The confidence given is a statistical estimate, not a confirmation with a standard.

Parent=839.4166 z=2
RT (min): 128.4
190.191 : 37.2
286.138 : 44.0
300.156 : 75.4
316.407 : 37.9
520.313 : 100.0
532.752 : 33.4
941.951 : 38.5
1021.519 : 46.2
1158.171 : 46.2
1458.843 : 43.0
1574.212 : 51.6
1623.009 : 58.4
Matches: {"IGEVEESAEVDPYIK": "60%"}
Neutral mass: 1676.819 Da
Peak labels: int. GEV 286.138, b3 300.156, y4 520.313, y9 1021.519

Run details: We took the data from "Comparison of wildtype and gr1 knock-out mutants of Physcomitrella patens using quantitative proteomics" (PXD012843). The sample comes from Physcomitrium patens. Sample details: material: protonema; treatment: low light; mixed genotypes: wild type background (plastid roGFP2 sensor line) and gr1 knockout. Digestion was done with trypsin. Measured on Q Exactive (HCD).